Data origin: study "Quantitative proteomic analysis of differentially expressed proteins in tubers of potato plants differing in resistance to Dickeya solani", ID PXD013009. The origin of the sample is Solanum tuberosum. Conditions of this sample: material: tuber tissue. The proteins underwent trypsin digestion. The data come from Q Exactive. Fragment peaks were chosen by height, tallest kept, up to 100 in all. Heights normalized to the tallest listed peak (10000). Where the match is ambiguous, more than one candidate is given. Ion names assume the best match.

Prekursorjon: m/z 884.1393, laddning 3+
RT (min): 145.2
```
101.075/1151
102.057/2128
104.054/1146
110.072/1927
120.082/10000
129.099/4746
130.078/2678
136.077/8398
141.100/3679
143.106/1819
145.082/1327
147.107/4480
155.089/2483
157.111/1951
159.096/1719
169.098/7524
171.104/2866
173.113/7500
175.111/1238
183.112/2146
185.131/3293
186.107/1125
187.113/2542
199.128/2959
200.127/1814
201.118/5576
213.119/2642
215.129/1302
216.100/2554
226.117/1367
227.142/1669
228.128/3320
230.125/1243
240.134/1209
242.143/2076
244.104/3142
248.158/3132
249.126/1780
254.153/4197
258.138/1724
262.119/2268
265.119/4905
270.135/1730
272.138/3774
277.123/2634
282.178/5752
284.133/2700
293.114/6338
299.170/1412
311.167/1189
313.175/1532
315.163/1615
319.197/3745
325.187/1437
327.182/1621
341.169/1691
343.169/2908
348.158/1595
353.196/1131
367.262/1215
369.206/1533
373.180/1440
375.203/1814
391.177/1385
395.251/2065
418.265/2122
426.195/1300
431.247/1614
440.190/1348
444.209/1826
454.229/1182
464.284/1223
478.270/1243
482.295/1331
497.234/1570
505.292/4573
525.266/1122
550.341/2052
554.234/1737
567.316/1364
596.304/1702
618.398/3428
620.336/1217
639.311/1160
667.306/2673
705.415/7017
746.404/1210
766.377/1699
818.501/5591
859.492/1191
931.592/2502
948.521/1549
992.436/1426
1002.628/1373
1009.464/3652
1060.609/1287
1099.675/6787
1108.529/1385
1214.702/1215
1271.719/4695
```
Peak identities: 120.082: F immonium, 136.077: Y immonium, 248.158: y2, 265.119: a2, 293.114: b2, 299.170: int. GAVA, 319.197: y3, 375.203: int. FNL, 418.265: y4, 440.190: b3, 482.295: int. PALLS, 505.292: y5, 550.341: y11^2+, 554.234: b4, 639.311: a5, 667.306: b5, 705.415: y7, 766.377: b6, 818.501: y8, 931.592: y9, 992.436: b9-17, 1002.628: y10, 1009.464: b9, 1099.675: y11, 1108.529: b10, 1214.702: y12, 1271.719: y13
What it could be:
- YEFNLVDGAVATVGDPALLSLSVATK (confidence 99%)
Theoretical neutral mass: 2649.3901 Da
Mass error: +2.2 ppm
Intensity explained: 37%
Backbone bonds with an ion: 18 of 25
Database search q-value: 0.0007
Organism: Solanum tuberosum
Observed mass: 2649.396 Da
Residues the ladder does not order: Y1-E2, D7-A9, A11-V13, S20-L21, T25-K26